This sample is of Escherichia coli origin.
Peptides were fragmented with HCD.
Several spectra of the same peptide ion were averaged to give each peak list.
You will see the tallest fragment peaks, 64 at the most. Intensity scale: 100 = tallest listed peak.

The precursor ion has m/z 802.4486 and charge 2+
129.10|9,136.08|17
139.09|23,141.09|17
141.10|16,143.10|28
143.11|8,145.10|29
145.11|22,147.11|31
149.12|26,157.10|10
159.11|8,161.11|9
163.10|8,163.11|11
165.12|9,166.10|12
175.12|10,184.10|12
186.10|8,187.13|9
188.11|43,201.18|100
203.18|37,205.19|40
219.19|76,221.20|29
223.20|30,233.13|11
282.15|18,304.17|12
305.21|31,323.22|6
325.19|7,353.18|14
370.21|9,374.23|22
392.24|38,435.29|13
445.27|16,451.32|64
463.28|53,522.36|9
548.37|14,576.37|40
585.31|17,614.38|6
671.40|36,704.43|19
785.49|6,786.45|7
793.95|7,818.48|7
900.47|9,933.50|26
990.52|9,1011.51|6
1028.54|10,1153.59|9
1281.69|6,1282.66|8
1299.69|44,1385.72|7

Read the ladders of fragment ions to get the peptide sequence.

Precursor (2+) at m/z 802.4486: neutral mass 1602.883 Da.

Reading from the C-terminal end, the y series starts at water plus a proton (19.018):
y1 451.32: +432.30 = K(+304.21)
y2 614.38: +163.06 = Y
y3 671.40: +57.02 = G
y5 900.47: +229.07 = a gap consistent with D + N
y6 1028.54: +128.07 = Q
Intact peptide (MH+) less the final y ion: 575.35 = a gap consistent with D + R, after taking off the terminal +304.21

Beginning at a proton (1.007), read the b ions from the N-terminus:
b1 392.24: +391.23 = S with the terminal +304.21
b2 463.28: +71.04 = A
b3 576.37: +113.09 = L/I
b4 704.43: +128.06 = Q
b5 818.48: +114.05 = N
b6 933.50: +115.02 = D
b7 990.52: +57.02 = G
b8 1153.59: +163.07 = Y
Going from the last b ion to the whole peptide (MH+ minus water): 432.29 = K(+304.21)

Peptide match (itraq8)-SAIQNDGYK(itraq8); calc. mass 1602.883 Da. The masses do not tell L from I, so that choice is not read from the ladders.

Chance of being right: 99%
Explained peaks: 451.32 -> y1 | 614.38 -> y2 | 671.40 -> y3 | 786.45 -> y4 | 900.47 -> y5 | 1028.54 -> y6 | 392.24 -> b1 | 463.28 -> b2 | 576.37 -> b3 | 704.43 -> b4 | 818.48 -> b5 | 933.50 -> b6 | 990.52 -> b7 | 1153.59 -> b8 | 1011.51 -> y6-NH3 | 445.27 -> b2-H2O | 435.29 -> a2 | 548.37 -> a3 | 793.95 -> precursor-NH3^2 | 136.08 -> imm. Y | 305.21 -> intact tag